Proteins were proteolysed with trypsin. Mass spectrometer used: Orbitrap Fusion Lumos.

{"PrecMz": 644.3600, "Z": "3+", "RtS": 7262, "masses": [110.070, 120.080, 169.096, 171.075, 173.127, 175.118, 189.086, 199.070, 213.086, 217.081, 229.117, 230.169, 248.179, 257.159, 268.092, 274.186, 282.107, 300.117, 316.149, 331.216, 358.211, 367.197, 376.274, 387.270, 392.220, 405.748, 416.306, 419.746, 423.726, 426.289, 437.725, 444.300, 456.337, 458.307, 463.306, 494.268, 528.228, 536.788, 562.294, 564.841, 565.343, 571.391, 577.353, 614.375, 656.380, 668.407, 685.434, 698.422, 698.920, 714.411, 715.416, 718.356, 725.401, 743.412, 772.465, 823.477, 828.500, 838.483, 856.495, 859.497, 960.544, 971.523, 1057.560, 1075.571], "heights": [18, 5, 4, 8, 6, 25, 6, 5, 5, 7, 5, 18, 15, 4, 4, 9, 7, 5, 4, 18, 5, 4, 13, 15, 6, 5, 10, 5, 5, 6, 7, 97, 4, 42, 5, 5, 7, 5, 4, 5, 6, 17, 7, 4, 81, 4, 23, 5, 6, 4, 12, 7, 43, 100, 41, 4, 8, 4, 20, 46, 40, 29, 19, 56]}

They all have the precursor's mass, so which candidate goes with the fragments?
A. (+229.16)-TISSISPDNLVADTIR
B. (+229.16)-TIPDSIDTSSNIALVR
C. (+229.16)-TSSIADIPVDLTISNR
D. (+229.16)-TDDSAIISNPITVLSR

Selected: B, (+229.16)-TIPDSIDTSSNIALVR. Count the b and y ions that match: 3 for A, 16 for B, 2 for C and 3 for D.

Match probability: 99%
Matched peaks:
  171.075 internal TS-H2O
  175.118 y1
  189.086 internal TS
  199.070 internal DT-H2O
  213.086 internal PD
  217.081 internal DT
  229.117 internal ID
  230.169 whole tag
  257.159 y2-NH3
  274.186 y2
  282.107 internal PDS-H2O
  300.117 internal PDS
  316.149 internal DSI
  331.216 b1
  387.270 y3
  416.306 a2
  426.289 b2-H2O
  444.300 b2
  458.307 y4
  528.228 internal PDSID
  571.391 y5
  656.380 b4
  668.407 y6-NH3
  685.434 y6
  715.416 a5
  725.401 b5-H2O
  743.412 b5
  772.465 y7
  828.500 a6
  838.483 b6-H2O
  856.495 b6
  859.497 y8
  960.544 y9
  971.523 b7
  1057.560 y10-H2O
  1075.571 y10